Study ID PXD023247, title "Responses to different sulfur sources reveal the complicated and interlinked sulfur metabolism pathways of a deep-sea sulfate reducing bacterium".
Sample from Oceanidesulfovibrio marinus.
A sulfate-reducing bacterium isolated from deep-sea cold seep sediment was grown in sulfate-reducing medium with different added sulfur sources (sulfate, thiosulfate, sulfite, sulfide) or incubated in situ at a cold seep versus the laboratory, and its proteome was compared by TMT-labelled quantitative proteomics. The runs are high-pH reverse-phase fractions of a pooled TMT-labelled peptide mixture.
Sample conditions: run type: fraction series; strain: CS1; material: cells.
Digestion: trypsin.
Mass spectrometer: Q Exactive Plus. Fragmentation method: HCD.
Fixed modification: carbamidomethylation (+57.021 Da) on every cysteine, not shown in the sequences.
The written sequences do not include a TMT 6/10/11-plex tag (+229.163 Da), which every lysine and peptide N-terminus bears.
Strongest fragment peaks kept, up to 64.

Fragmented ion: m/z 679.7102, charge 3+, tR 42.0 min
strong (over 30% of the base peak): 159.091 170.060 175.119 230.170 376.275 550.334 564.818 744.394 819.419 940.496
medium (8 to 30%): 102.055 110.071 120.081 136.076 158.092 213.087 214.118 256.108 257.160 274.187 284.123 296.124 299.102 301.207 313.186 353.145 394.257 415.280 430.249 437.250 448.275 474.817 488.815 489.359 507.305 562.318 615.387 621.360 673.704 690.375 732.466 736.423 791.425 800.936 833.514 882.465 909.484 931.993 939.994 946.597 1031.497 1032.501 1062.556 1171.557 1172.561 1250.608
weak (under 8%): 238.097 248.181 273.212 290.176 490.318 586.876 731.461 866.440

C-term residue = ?
That is arginine (R).

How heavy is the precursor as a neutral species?
Neutral mass: 2036.109 Da; formula: (m/z − 1.00728) × 3.

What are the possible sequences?
  AEKPEDLMDLYVR 99%

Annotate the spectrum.
175.119 is y1 | 274.187 is y2 | 437.250 is y3 | 550.334 is y4 | 909.484 is y7 | 1250.608 is y10 | 301.207 is b1 | 430.249 is b2 | 394.257 is b3^2 | 507.305 is b5^2 | 564.818 is b6^2 | 621.360 is b7^2 | 744.394 is b9^2 | 800.936 is b10^2 | 882.465 is b11^2 | 931.993 is b12^2 | 158.092 is y1-NH3 | 257.160 is y2-NH3 | 273.212 is a1 | 673.704 is prec-H2O^3 | 102.055 is immonium E | 136.076 is immonium Y | 230.170 is whole tag

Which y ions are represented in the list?
y1, y2, y3, y4, y7 and y10.

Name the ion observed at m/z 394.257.
The signal at m/z 394.257 corresponds to b3^2, namely the first 3 residues (AEK), charge 2+.

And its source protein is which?
Glutamyl-tRNA(Gln) amidotransferase subunit A (gatA, A0ABX6NMF5), residues 334 to 346.